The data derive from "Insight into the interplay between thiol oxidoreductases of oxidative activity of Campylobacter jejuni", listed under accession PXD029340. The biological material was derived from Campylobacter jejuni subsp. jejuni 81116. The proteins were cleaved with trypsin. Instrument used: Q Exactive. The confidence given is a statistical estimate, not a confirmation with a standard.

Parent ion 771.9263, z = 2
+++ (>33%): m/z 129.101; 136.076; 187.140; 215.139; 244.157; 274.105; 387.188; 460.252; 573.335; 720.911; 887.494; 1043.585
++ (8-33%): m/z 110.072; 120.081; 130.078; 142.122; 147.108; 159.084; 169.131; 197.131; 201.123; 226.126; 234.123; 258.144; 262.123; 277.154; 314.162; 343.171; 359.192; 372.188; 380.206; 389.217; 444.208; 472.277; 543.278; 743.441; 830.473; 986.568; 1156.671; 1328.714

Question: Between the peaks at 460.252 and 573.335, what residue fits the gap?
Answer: The two peaks differ by 113.083; this matches leucine or isoleucine (L/I), residue mass 113.084.

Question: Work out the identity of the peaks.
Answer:
389.217: y3
460.252: y4
573.335: y5
743.441: y7
830.473: y8
887.494: y9
986.568: y10
1043.585: y11
1156.671: y12
1328.714: y14
215.139: b2
387.188: b4
129.101: y1-H2O
258.144: y2-NH3
372.188: y3-NH3
197.131: b2-H2O
359.192: a4
274.105: int. TGD

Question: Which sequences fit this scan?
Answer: ITGDIGVGSGILANQK 99%

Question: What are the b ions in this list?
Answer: b2 and b4.

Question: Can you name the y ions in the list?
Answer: y3, y4, y5, y7, y8, y9, y10, y11, y12 and y14.

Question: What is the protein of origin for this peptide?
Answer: Flagellin B (flaB, P22252), residues 309 to 324; number of other genes with the same peptide: 1.